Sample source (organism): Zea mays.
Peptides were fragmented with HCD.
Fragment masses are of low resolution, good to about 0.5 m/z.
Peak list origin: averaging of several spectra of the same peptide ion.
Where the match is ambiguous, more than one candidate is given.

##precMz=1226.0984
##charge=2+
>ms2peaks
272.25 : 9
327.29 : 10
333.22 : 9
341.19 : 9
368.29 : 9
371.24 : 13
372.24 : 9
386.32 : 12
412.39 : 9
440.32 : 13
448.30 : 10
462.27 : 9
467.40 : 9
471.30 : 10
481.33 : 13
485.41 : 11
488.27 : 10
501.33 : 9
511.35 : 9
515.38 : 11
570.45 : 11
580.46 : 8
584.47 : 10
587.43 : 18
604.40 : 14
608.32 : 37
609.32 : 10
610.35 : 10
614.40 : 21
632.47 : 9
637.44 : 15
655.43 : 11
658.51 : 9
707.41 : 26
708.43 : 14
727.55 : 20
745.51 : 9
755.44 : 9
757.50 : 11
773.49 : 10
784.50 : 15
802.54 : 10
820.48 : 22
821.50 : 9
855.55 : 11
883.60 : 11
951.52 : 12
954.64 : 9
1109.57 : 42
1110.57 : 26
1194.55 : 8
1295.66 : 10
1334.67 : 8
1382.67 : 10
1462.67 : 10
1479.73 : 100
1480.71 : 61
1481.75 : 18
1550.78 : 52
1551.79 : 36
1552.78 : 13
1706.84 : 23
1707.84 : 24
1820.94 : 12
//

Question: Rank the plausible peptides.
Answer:
#1 FVGGTGLLGVAPSADGTMLVC(+57.02)DADK: confident

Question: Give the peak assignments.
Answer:
| m/z | ion |
|---|---|
| 333.22 | y3 |
| 448.30 | y4 |
| 462.27 | b5 |
| 501.33 | b6-H2O |
| 604.40 | a7 |
| 608.32 | y5 |
| 609.32 | y5 iso1 |
| 614.40 | b7-H2O |
| 632.47 | b7 |
| 707.41 | y6 |
| 708.43 | y6 iso1 |
| 727.55 | b8-H2O |
| 745.51 | b8 |
| 784.50 | b9-H2O |
| 802.54 | b9 |
| 820.48 | y7 |
| 821.50 | y7 iso1 |
| 883.60 | b10-H2O |
| 951.52 | y8 |
| 954.64 | b11-H2O |
| 1109.57 | y10 |
| 1110.57 | y10 iso1 |
| 1295.66 | y12 |
| 1382.67 | y13 |
| 1462.67 | y14-NH3 |
| 1479.73 | y14 |
| 1480.71 | y14 iso1 |
| 1550.78 | y15 |
| 1551.79 | y15 iso1 |
| 1706.84 | y17 |
| 1707.84 | y17 iso1 |

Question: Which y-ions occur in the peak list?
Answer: y3, y4, y5, y6, y7, y8, y10, y12, y13, y14, y15 and y17.

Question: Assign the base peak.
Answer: Assignment for m/z 1479.73: y14, i.e. the last 14 residues (PSADGTMLVCDADK), charge 1+.

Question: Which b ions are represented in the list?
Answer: b5, b7, b8 and b9.